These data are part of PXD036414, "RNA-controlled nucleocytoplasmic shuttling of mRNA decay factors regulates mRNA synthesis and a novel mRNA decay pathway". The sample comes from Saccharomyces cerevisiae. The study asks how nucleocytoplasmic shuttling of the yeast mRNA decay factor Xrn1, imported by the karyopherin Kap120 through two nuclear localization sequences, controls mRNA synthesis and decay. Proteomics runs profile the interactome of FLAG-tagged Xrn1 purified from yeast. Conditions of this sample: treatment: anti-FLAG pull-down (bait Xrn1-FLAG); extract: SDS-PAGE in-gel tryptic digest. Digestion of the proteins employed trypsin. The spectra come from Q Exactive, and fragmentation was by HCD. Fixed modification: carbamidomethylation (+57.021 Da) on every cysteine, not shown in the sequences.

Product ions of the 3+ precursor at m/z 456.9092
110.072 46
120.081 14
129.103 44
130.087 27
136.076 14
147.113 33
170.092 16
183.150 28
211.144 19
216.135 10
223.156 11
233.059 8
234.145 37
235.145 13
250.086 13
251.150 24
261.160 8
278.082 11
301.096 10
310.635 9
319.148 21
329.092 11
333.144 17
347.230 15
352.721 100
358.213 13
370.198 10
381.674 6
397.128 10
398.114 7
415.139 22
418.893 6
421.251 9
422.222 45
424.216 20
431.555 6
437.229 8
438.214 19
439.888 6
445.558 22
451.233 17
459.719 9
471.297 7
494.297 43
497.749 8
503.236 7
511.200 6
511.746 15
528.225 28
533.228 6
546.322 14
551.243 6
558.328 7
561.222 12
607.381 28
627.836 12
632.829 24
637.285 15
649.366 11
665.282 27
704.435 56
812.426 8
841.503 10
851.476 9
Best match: NM[Dioxidation]HLHPLFLSK
Confidence in the match: 0.90
Modifications: dioxidation on M2
Chemical formula: C62H97N17O16S
Bonds covered: 10 of 10
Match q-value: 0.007
From protein: 5'-3' exoribonuclease 1 (XRN1, P22147)
Protein positions: 990-1000
Taxon: Saccharomyces cerevisiae
Observed mass: 1367.706 Da
Interpreted peaks: y6 2+ 352.721, y6 704.435, imm(H) 110.072, y1-H2O 129.103, y4 494.297, y2 234.145, y1 147.113, y5 607.381, internal PL-CO 183.150, b4 528.225, y1-NH3 130.087, b5 665.282, internal HL 251.150, b3 415.139, b7 2+ 438.214, internal PL 211.144, b5 2+ 333.144, precursor-NH3 3+ 451.233, b8 2+ 511.746, y3 347.230, a5 637.285, imm(F) 120.081, y9 2+ 546.322, internal PLF 358.213, a2 250.086, y10 2+ 627.836, b2 278.082, internal HL-CO 223.156, internal M[Dioxidation]H 301.096, y2-H2O 216.135, b3-H2O 397.128, y7 2+ 421.251, internal LF 261.160, b8-NH3 2+ 503.236, b3-NH3 398.114, internal PLFLS 558.328, internal PLFL 471.297, b4-NH3 511.200, internal M[Dioxidation]HLH 551.243, b6 2+ 381.674, y10 3+ 418.893